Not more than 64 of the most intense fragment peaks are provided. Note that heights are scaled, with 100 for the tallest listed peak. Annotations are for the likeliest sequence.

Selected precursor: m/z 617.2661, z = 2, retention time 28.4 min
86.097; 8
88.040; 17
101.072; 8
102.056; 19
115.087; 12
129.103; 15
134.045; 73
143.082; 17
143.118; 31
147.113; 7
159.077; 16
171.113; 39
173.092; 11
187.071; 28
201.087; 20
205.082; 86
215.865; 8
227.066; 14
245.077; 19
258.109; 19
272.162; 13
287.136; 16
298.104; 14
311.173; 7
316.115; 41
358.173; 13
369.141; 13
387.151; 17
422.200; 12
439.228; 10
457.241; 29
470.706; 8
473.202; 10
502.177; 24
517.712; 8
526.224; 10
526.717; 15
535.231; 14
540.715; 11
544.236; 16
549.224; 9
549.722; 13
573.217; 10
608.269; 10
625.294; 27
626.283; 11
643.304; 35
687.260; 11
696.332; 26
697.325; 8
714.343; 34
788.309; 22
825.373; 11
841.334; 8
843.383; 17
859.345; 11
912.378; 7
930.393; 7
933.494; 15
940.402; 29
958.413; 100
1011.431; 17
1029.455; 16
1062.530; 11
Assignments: [(134.045, "y(1)"), (205.082, "y(2)"), (171.113, "b(2)"), (272.162, "b(3)"), (457.241, "b(5)"), (643.304, "b(7)"), (714.343, "b(8)"), (843.383, "b(9)"), (958.413, "b(10)"), (1029.455, "b(11)"), (187.071, "y(2)-H2O"), (258.109, "y(3)-H2O"), (502.177, "y(5)-H2O"), (573.217, "y(6)-H2O"), (311.173, "b(4)-H2O"), (439.228, "b(5)-H2O"), (625.294, "b(7)-H2O"), (626.283, "b(7)-NH3"), (696.332, "b(8)-H2O"), (825.373, "b(9)-H2O"), (940.402, "b(10)-H2O"), (1011.431, "b(11)-H2O"), (143.118, "a(2)"), (115.087, "internal AA-CO"), (143.082, "internal AA"), (159.077, "internal TG"), (173.092, "internal AT"), (201.087, "internal EA"), (227.066, "internal ED-H2O"), (245.077, "internal ED"), (287.136, "internal TGQ"), (298.104, "internal AED-H2O"), (316.115, "internal AED"), (358.173, "internal ATGQ"), (387.151, "internal GEAE"), (88.040, "imm(D)"), (101.072, "imm(Q)"), (102.056, "imm(E)")]
Sequence: VATGQGEAEDAAD (very high)
Precursor mass error: +1.6 ppm | Intensity explained: 77% | Species: Segatella baroniae | Neutral mass: 1232.518 Da | Peptide ends: one end was not made by the enzyme | Order taken from the database: V1-A2, G4-Q5, G6-E7

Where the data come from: The sample analysed here came from Segatella baroniae B14. Conditions of this sample: strain: B14; material: cells; medium: M2-B. The protease here was trypsin. Spectra were acquired by HCD fragmentation; the instrument was Q Exactive HF.